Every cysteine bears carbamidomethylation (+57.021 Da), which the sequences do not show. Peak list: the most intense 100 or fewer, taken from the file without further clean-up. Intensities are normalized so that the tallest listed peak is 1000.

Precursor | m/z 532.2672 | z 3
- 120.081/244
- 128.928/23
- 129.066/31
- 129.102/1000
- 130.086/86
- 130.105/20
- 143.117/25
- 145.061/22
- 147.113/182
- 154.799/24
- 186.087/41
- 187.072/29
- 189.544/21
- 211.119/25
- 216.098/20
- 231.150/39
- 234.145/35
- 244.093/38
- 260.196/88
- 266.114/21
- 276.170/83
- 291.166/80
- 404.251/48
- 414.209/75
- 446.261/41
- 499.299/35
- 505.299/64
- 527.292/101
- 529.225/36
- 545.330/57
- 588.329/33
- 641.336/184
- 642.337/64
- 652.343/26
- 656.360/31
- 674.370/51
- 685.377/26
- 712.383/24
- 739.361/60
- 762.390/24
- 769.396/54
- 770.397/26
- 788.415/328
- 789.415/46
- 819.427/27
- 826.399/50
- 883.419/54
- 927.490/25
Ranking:
  ARDALNAGSSM[Oxidation]TLGSK (prob. 0.99)
Matched intensity: 61% | Backbone bonds with an ion: 11 of 15 | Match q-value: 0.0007 | Protein match: Uncharacterized protein (LtaPh_2624200, A0A640KK23) | Neutral mass: 1593.780 Da | Cleavage: one end was not made by the enzyme
Explained peaks: 129.102: y(1)-H2O, 641.336: b(6), 147.113: y(1), 527.292: b(5), 130.086: y(1)-NH3, 291.166: y(3), 414.209: b(4), 642.337: b(6) isotope, 505.299: y(5), 739.361: y(7), 883.419: y(9), 769.396: b(8), 826.399: y(8), 404.251: y(4), 499.299: a(5), 234.145: y(2), 819.427: y(9)-CH4SO, 770.397: b(8) isotope, 211.119: b(2)-NH3, 130.105: y(1)-H2O isotope, 216.098: internal-AGS

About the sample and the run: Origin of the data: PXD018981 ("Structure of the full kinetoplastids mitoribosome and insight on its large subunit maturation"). Species in the dataset: Leishmania tarentolae and Trypanosoma cruzi cruzi. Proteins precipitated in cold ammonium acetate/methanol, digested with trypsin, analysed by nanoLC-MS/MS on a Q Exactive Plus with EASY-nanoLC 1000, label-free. The peptides come from proteins digested with trypsin.